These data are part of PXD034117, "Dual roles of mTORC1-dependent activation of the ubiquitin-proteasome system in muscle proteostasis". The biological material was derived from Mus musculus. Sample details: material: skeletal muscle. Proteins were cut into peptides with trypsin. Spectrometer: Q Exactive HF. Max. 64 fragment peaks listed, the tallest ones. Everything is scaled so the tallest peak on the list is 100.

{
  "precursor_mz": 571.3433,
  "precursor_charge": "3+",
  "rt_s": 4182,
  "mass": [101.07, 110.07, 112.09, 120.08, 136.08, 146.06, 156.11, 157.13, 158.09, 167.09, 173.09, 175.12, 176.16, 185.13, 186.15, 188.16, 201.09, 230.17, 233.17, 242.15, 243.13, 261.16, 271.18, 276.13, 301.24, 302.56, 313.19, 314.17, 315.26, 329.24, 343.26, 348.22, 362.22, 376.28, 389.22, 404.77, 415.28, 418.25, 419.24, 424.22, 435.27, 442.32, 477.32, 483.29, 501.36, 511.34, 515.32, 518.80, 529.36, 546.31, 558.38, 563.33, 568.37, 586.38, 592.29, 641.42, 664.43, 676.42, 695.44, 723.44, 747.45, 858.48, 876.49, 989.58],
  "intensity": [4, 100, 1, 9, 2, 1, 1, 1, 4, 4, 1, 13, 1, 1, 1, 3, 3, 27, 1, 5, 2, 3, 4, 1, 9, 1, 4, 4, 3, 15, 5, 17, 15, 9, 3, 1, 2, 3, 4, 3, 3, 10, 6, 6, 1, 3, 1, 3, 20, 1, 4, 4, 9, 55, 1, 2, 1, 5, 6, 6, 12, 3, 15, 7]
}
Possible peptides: {"(tmt)-VISGHLEALQFLR": "99%"}
Error: +5.7 ppm; Cleavages seen: 11 of 12; Protein match: Malonyl-CoA-acyl carrier protein transacylase, mitochondrial (Mcat, Q8R3F5); Protein positions: 235-247; Taxon: Mus musculus; Observed mass: 1711.008 Da
Marked peaks: Q immonium at 101.07 | H immonium at 110.07 | R-NH3 immonium at 112.09 | F immonium at 120.08 | internal AL-CO at 157.13 | y1-NH3+ at 158.09 | internal EA-CO at 173.09 | y1+ at 175.12 | internal AL at 185.13 | internal EA at 201.09 | intact tag at 230.17 | internal FL-CO at 233.17 | internal LQ at 242.15 | internal LE at 243.13 | internal FL at 261.16 | y2-NH3+ at 271.18 | internal QF at 276.13 | a1+ at 301.24 | internal ALQ at 313.19 | internal LEA at 314.17 | b1+ at 329.24 | b5++ at 362.22 | internal LQF at 389.22 | y3-NH3+ at 418.25 | y3+ at 435.27 | b2+ at 442.32 | b7++ at 483.29 | a3+ at 501.36 | b3-H2O+ at 511.34 | b8++ at 518.80 | b3+ at 529.36 | y4-NH3+ at 546.31 | a4+ at 558.38 | y4+ at 563.33 | b4-H2O+ at 568.37 | b4+ at 586.38 | y5+ at 676.42 | a5+ at 695.44 | b5+ at 723.44 | y6+ at 747.45 | y7-H2O+ at 858.48 | y7+ at 876.49 | y8+ at 989.58